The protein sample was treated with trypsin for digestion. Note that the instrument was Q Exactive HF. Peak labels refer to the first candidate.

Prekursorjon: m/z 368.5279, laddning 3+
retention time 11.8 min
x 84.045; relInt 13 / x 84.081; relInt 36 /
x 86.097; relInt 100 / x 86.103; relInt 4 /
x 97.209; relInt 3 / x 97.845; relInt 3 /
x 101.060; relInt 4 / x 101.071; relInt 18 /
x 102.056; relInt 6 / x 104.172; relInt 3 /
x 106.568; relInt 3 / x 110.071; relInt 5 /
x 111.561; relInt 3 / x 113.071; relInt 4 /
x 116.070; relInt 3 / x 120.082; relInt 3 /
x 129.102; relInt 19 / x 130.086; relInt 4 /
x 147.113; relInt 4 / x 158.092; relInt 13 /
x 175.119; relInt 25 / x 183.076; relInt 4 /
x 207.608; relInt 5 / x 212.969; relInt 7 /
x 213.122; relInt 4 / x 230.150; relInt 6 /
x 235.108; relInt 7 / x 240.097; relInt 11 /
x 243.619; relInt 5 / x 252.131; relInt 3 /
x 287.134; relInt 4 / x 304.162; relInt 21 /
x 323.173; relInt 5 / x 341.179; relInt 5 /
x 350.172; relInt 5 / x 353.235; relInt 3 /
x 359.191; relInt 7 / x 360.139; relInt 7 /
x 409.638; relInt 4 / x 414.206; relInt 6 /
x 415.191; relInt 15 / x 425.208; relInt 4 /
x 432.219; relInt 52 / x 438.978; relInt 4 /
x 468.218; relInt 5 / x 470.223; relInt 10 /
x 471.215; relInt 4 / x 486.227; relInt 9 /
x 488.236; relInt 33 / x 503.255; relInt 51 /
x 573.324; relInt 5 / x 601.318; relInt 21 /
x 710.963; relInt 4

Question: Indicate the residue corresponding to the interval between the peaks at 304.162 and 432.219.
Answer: The gap equals 128.057 and corresponds to glutamine (Q), which has a residue mass of 128.059.

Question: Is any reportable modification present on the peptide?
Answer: Negative.

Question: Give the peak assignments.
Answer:
175.12 → y1
304.16 → y2
432.22 → y3
503.26 → y4
252.13 → y4(2+)
230.15 → b2
359.19 → b3
488.24 → b4
601.32 → b5
158.09 → y1-17
287.13 → y2-17
414.21 → y3-18
415.19 → y3-17
207.61 → y3-18(2+)
486.23 → y4-17
243.62 → y4-17(2+)
213.12 → b2-17
341.18 → b3-18
470.22 → b4-18
471.22 → b4-17
573.32 → a5
360.14 → internal-TEE
84.05 → immonium E-18
84.08 → immonium K-17
86.10 → immonium L/I
101.07 → immonium Q
102.06 → immonium E

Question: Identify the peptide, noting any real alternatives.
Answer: {"KTEEIAQER": 0.99}

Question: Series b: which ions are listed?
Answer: b2, b3, b4 and b5.